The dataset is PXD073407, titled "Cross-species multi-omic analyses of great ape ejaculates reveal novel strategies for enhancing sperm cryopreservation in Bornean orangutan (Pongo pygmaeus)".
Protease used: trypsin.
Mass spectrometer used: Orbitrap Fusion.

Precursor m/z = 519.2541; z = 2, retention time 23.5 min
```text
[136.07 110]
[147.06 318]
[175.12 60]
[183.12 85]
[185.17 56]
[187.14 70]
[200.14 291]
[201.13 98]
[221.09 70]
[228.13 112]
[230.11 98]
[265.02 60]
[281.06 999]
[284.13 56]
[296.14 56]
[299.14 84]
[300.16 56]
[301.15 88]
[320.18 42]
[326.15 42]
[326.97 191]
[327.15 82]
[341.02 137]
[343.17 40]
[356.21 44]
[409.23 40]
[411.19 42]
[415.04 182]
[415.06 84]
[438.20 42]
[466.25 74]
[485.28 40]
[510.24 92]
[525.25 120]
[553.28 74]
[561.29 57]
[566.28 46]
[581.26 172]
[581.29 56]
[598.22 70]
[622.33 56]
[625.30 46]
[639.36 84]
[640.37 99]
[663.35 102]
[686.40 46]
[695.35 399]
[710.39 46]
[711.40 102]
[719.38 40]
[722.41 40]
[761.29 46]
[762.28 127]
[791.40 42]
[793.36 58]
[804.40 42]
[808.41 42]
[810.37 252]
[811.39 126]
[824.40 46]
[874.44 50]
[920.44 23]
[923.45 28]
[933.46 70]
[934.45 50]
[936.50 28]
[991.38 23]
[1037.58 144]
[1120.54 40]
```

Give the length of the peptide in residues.
10 residues in total.

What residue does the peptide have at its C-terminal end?
Residue: asparagine (N).

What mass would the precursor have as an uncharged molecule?
1036.494 Da, where the mass equals 2 times (m/z − 1.00728).

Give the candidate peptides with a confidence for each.
NLDGISHAPN - confident, 98%

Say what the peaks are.
200.14 (a2), 228.13 (b2), 230.11 (y2), 284.13 (y3-NH3), 301.15 (y3), 343.17 (b3), 525.25 (y5), 695.35 (y7), 808.41 (b8), 810.37 (y8), 923.45 (y9)

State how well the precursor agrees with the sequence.
Compared with the calculated m/z (519.2542), the error amounts to -0.1 ppm.

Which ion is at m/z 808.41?
m/z 808.41, ion b8, the first 8 residues (NLDGISHA), charge 1+.